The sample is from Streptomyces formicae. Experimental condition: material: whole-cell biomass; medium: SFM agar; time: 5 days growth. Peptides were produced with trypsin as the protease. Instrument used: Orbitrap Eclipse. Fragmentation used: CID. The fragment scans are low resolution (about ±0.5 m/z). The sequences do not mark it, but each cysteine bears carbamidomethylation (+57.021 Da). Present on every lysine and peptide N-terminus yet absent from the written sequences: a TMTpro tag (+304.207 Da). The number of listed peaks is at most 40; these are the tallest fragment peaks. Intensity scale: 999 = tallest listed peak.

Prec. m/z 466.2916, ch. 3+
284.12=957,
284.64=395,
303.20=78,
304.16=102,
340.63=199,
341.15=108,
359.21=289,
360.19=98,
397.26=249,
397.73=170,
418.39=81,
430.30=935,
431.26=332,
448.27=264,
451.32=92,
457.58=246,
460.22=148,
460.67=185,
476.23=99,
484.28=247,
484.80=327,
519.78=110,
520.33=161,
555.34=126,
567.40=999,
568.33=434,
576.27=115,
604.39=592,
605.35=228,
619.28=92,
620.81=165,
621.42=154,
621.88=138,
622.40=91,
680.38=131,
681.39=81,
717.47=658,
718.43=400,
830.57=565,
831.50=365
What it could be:
1) LGELLHAALR, 0.99
Modified residues: only the fixed ones
Calculated mass: 1395.8523 Da
Precursor error: +0.5 ppm
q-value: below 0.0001
Protein's organism: Streptomyces formicae
Precursor neutral mass: 1395.853 Da
Stretches of unproven order: G2-E3, L9-R10
Peaks accounted for: {"y5++": 284.12, "y6++": 340.63, "y3": 359.21, "y3 13C": 360.19, "y7++": 397.26, "b1": 418.39, "y4": 430.30, "y4 13C": 431.26, "b6++": 484.28, "b7++": 519.78, "b8++": 555.34, "y5": 567.40, "y5 13C": 568.33, "b3": 604.39, "b3 13C": 605.35, "y6": 680.38, "b4": 717.47, "b4 13C": 718.43, "b5": 830.57, "b5 13C": 831.50}